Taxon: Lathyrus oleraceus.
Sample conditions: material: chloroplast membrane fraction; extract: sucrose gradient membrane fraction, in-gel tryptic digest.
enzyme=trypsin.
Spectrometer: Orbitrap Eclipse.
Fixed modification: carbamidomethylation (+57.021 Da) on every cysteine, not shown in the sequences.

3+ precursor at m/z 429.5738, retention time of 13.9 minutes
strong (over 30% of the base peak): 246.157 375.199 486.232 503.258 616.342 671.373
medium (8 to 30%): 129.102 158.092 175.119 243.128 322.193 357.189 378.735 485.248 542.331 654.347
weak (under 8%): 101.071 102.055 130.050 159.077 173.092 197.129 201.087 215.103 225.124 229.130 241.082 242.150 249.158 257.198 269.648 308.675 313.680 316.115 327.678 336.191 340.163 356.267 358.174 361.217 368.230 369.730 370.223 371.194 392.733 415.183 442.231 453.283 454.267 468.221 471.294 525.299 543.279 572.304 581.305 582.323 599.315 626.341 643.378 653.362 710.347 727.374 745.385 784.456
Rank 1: KKVDAELQEAR [almost certain]
Error: +0.4 ppm
Matched intensity: 83%
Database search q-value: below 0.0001
Protein: ATP synthase subunit b', chloroplastic (KIW84_020201, A0A9D5B718)
Location: 225-235
Protein's organism: Pisum sativum
Precursor neutral mass: 1285.700 Da
Assignments: 175.12 is y1, 246.16 is y2, 375.20 is y3, 503.26 is y4, 616.34 is y5, 308.68 is y5^2, 745.39 is y6, 257.20 is b2, 129.10 is b2^2, 356.27 is b3, 471.29 is b4, 542.33 is b5, 671.37 is b6, 336.19 is b6^2, 784.46 is b7, 392.73 is b7^2, 158.09 is y1-17, 229.13 is y2-17, 357.19 is y3-18, 358.17 is y3-17, 485.25 is y4-18, 486.23 is y4-17, 243.13 is y4-18^2, 599.32 is y5-17, 727.37 is y6-18, 453.28 is b4-18, 454.27 is b4-17, 525.30 is b5-17, 653.36 is b6-18, 654.35 is b6-17, 327.68 is b6-17^2, 643.38 is a6, 173.09 is internal-AE-28, 201.09 is internal-AE, 215.10 is internal-VD, 242.15 is internal-LQ, 316.12 is internal-DAE, 371.19 is internal-ELQ, 415.18 is internal-VDAE, 442.23 is internal-AELQ, 101.07 is immonium Q, 102.06 is immonium E